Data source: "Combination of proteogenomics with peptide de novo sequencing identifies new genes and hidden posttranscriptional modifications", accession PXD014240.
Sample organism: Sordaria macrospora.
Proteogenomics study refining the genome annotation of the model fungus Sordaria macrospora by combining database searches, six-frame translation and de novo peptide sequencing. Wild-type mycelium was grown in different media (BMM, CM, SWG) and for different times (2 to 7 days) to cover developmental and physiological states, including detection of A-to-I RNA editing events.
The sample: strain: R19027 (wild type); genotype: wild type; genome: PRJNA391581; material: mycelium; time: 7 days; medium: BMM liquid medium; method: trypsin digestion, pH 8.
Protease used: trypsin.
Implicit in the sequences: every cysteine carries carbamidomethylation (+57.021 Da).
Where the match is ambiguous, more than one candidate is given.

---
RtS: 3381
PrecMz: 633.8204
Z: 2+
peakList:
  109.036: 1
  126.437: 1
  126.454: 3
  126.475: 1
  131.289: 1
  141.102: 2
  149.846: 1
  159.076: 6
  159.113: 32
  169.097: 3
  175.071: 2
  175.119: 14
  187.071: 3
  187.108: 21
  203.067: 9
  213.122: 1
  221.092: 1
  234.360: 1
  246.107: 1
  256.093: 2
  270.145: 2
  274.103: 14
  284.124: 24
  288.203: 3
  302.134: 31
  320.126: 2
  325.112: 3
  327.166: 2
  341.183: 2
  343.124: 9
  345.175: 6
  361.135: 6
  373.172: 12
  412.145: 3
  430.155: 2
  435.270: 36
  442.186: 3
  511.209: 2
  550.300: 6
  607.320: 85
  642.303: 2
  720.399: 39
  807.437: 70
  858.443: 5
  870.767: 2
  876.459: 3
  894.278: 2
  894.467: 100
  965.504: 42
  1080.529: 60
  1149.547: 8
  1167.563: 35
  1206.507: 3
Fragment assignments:
  159.076 int AS
  159.113 a2
  169.097 b2-18
  175.071 int SS
  175.119 y1
  187.071 int DA
  187.108 b2
  203.067 int SD
  246.107 int ASS
  256.093 int SDA-18
  274.103 int SDA
  284.124 b3-18
  288.203 y2
  302.134 b3
  320.126 int GDF
  345.175 a4
  361.135 int SDAS
  373.172 b4
  435.270 y3
  550.300 y4
  607.320 y5
  642.303 b7-18
  720.399 y6
  807.437 y7
  876.459 y8-18
  894.467 y8
  965.504 y9
  1080.529 y10
  1149.547 y11-18
  1167.563 y11
Possible peptides:
- VSDASSIGDFLR, probability 0.99
Modified residues: none
Elemental formula: C54H87N15O20
Calculated mass: 1265.6252 Da
Cleavages seen: 11 of 11
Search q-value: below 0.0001
From protein: Mannose-1-phosphate guanyltransferase (SMACR_08304, A0A8S8ZQ17)
Residues: 117-128
Taxon: Sordaria macrospora
Stretches of unproven order: none